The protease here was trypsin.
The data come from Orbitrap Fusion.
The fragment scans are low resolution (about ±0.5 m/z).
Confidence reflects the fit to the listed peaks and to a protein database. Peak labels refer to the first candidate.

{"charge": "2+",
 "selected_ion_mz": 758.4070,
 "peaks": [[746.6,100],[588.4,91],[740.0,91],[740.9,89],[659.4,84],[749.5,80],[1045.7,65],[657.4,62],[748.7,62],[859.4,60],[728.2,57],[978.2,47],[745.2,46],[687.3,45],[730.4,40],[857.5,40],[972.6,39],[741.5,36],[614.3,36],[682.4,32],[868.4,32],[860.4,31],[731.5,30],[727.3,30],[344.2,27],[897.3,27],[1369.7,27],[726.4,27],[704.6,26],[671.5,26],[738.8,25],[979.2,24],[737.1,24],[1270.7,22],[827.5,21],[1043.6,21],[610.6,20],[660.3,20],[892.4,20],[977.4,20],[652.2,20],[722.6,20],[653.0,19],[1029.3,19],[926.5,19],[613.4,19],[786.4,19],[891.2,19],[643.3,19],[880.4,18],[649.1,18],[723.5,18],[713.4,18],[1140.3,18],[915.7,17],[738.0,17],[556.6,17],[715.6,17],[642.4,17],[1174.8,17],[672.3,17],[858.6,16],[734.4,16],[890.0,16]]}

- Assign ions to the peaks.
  [(659.4, "y7"), (730.4, "y8"), (859.4, "y9"), (972.6, "y10"), (1043.6, "y11"), (1174.8, "y12"), (657.4, "b6"), (786.4, "b7"), (857.5, "b8"), (1270.7, "b13"), (1369.7, "b14"), (642.4, "y7-NH3"), (713.4, "y8-NH3"), (749.5, "p-H2O^2+"), (660.3, "y7 M+1"), (858.6, "b8 M+1"), (860.4, "y9 M+1")]

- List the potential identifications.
  VLEMAIEAGADAVVK, 0.99

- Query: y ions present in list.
  y7, y8, y9, y10, y11 and y12.

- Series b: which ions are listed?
  b6, b7, b8, b13 and b14.

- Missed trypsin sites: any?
  Count: 0.

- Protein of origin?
  3,4-dihydroxy-2-butanone kinase (KP509_04G100300, A0A8T2UVN3), residues 378 to 392.